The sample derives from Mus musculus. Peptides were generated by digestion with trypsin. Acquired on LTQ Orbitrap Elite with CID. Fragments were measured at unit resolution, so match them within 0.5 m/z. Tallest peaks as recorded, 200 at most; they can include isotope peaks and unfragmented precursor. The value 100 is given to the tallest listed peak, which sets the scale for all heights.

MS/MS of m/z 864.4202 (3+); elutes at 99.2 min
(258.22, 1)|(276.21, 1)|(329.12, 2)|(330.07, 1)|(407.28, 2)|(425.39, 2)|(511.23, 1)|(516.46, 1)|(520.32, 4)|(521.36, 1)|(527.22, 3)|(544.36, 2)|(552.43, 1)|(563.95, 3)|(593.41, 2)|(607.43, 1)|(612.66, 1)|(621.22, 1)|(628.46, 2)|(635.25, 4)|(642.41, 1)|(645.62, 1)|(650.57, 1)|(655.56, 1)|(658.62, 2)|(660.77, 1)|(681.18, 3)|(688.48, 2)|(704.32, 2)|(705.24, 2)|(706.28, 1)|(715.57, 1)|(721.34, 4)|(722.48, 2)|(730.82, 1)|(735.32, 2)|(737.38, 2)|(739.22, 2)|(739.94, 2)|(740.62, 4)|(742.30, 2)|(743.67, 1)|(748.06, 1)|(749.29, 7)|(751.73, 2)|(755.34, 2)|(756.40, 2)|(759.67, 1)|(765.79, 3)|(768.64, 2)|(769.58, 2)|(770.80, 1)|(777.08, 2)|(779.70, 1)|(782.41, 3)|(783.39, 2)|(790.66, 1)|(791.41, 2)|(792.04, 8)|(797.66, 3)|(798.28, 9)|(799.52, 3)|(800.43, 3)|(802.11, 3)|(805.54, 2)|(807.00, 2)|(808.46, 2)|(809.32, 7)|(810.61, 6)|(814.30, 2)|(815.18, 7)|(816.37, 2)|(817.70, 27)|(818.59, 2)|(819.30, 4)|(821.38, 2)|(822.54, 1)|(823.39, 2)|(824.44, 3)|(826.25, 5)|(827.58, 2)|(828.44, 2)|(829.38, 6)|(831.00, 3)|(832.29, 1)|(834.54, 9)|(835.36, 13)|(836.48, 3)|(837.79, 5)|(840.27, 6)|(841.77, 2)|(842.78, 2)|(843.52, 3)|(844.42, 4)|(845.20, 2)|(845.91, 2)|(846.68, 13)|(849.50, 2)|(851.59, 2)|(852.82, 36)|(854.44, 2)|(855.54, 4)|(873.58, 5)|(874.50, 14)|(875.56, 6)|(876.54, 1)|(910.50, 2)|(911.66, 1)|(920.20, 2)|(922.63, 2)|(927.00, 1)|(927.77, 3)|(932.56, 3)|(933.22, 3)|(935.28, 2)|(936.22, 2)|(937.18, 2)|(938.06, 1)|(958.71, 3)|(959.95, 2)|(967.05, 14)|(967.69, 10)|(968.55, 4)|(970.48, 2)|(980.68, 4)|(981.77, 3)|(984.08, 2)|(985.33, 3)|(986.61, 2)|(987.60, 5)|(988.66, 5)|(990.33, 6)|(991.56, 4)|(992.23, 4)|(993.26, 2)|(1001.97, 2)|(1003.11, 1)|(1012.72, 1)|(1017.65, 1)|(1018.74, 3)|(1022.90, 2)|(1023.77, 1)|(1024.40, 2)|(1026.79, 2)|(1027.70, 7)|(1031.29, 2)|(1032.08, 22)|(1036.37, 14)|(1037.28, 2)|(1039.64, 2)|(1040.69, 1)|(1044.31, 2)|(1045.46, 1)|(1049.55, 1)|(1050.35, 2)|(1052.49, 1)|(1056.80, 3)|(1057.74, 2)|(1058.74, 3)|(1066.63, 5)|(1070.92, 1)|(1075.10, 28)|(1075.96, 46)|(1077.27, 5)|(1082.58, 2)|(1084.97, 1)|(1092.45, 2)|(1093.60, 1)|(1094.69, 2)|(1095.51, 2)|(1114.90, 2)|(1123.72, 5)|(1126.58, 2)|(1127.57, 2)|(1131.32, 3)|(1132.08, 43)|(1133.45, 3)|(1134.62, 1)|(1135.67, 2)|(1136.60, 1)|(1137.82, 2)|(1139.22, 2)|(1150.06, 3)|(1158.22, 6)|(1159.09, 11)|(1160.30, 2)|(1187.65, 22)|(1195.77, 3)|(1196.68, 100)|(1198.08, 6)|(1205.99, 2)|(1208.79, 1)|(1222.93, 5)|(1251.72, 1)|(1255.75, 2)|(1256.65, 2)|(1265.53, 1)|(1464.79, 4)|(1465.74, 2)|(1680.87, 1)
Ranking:
1) AQELSEWIHQ[+0.9840]LESEKFDLMEK [0.85]
2) AQELSEWIHQLESEKFDLMEK via the M+1 peak [0.10]
Error: +4.9 ppm | Explained intensity: 37% | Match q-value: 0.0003 | Protein match: Troponin T, slow skeletal muscle (Tnnt1, O88346) | Observed mass: 2590.239 Da | Order taken from the database: A1-Q2, H9-E12, E14-K15, L18-K21
Explained peaks for the first candidate:
- b3, 329.12
- y5, 635.25
- y6, 782.41
- y6 13C, 783.39
- y19+++, 798.28
- y13++, 817.70
- b7, 844.42
- y14++, 874.50
- y15++, 967.69
- y16++, 1032.08
- b17++, 1036.37
- y8, 1039.64
- y8 13C, 1040.69
- y17++, 1075.96
- y9, 1126.58
- y18++, 1132.08
- y19-H2O++, 1187.65
- y19++, 1196.68